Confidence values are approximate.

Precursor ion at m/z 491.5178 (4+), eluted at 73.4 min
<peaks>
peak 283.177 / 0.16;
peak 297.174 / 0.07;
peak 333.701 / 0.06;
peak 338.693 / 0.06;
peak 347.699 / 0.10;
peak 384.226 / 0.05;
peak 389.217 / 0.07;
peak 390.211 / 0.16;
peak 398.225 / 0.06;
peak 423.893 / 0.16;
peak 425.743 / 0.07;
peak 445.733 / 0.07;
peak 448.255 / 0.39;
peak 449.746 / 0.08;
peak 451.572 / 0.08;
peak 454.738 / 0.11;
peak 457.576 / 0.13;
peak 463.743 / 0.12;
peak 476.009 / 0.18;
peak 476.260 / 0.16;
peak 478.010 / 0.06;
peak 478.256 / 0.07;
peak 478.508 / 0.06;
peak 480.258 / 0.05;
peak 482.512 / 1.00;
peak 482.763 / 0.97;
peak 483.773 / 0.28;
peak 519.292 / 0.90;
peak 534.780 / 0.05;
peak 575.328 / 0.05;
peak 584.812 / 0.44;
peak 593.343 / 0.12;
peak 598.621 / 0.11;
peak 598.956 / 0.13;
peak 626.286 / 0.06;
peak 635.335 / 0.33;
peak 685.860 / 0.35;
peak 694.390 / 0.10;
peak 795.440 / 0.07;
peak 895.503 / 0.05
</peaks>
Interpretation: IQHTITTMAAPSGLSLGHK
Certainty: fairly high
Mods: none; Chemical formula: C85H143N25O26S; Calculated monoisotopic mass: 1962.0357 Da; Share of listed intensity explained: 56%; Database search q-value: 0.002; Protein: Phosphatidylinositol 3,4,5-trisphosphate-dependent Rac exchanger 2 protein (Prex2, Q3LAC4); Position in protein: 980-998; Taxon: Mus musculus; Observed mass: 1962.042 Da; Stretches of unproven order: I1-T4, P11-K19
Labelled peaks: {"297.174": "b5++", "338.693": "b6-H2O++", "347.699": "b6++", "389.217": "b7-H2O++", "390.211": "y12+++", "398.225": "b7++", "423.893": "y13+++", "448.255": "y9++", "454.738": "b8-H2O++", "457.576": "y14+++", "463.743": "b8++", "480.258": "b4", "483.773": "y10++", "519.292": "y11++", "534.780": "b10++", "575.328": "b5-H2O", "584.812": "y12++", "593.343": "b5", "635.335": "y13++", "685.860": "y14++", "694.390": "b6", "795.440": "b7", "895.503": "y9"}

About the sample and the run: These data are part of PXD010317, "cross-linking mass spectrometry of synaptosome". Taxon: Mus musculus. Sample details: run type: fraction series; strain: C57BL/6; material: cerebellum; extract: synaptosome fraction; treatment: DSSO cross-linking; fraction: SCX fraction 17. Protein digestion was performed with trypsin. Mass spectrometer LTQ Orbitrap Elite, fragmentation CID.